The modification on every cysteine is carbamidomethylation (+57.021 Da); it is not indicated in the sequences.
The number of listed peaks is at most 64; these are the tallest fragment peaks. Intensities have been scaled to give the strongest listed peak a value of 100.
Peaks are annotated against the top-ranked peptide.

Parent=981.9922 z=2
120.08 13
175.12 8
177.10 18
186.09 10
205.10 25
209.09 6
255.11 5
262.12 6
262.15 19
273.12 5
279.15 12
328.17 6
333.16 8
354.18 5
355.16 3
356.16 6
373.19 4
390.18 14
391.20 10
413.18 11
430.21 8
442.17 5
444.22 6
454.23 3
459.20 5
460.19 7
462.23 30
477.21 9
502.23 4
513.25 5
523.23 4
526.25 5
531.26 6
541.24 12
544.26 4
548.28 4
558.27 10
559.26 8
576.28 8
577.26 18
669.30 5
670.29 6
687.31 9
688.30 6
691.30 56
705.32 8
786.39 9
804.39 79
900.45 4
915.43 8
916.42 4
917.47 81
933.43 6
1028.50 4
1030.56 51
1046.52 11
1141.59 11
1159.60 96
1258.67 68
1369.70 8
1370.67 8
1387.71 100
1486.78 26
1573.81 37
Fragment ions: imm F = 120.08; y1 = 175.12; a2 = 177.10; internal GQ = 186.09; b2 = 205.10; internal GQS-H2O = 255.11; b3 = 262.12; y2 = 262.15; internal GQS = 273.12; internal FGQ = 333.16; b4 = 390.18; y3 = 391.20; y4-H2O = 444.22; b5-H2O = 459.20; b5-NH3 = 460.19; y4 = 462.23; b5 = 477.21; a6 = 548.28; b6-H2O = 558.27; b6 = 576.28; y5 = 577.26; b7-H2O = 687.31; b7-NH3 = 688.30; y6 = 691.30; b7 = 705.32; b8-H2O = 786.39; b8 = 804.39; y8-NH3 = 900.45; b9-H2O = 915.43; y8 = 917.47; b9 = 933.43; b10-H2O = 1028.50; y9 = 1030.56; b10 = 1046.52; b11-H2O = 1141.59; b11 = 1159.60; y11 = 1258.67; b13-NH3 = 1369.70; y12 = 1387.71; y13 = 1486.78; y14 = 1573.81
Candidates, best first:
#1 GFGQSVEVEILLNDAESR - confident, 99%
Modifications: none | Monoisotopic mass: 1961.9694 Da | Precursor mass error: +0.2 ppm | Matched intensity: 87%

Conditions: The sample under study is from Homo sapiens. Acquired with HCD fragmentation.